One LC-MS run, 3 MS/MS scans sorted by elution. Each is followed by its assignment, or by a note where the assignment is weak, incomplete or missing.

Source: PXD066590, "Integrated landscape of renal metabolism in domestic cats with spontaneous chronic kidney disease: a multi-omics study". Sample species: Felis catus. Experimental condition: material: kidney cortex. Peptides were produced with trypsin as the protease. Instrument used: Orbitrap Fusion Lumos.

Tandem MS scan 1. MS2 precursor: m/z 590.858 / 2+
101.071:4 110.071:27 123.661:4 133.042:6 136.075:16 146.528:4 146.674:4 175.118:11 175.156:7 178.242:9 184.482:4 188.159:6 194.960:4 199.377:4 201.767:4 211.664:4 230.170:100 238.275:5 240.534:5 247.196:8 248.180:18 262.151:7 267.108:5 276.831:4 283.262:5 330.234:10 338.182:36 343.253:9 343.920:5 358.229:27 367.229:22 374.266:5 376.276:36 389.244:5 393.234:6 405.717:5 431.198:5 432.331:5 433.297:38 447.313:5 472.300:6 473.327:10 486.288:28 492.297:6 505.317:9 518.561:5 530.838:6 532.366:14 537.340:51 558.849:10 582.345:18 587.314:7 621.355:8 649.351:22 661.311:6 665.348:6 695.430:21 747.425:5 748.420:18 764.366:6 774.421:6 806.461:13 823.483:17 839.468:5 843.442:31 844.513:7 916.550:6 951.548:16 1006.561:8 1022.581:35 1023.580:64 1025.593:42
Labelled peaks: nothing assigned
Candidate: unidentified

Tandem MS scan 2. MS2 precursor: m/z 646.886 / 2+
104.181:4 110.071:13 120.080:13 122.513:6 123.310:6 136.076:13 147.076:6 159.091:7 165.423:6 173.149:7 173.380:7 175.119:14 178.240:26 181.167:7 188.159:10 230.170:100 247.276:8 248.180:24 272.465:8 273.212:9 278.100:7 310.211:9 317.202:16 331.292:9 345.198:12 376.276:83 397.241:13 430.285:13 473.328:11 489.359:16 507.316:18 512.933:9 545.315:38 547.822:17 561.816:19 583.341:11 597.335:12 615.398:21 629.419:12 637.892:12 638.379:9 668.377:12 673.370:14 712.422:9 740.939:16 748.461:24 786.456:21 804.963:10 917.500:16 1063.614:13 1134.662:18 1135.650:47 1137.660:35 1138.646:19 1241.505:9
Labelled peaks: tag ion 230.170 | b(1) 317.202 | y(1) 376.276 | b(2) 430.285 | y(2) 507.316 | b(3) 545.315 | prec-NH3²⁺ 638.379 | b(4) 673.370 | y(4) 748.461 | b(5) 786.456 | b(6) 917.500
Candidate: [TMT6plex]-SLDQLMK[TMT6plex] (likely)

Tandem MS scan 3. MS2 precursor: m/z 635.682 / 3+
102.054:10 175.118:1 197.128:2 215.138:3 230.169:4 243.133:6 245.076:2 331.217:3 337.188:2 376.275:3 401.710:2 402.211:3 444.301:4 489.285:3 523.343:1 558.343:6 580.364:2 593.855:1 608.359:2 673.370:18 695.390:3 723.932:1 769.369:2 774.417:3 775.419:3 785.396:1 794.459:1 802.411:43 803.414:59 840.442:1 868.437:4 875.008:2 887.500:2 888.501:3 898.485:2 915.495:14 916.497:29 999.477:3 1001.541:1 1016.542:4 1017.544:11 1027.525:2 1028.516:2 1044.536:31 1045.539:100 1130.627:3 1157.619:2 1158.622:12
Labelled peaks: nothing assigned
Candidate: none found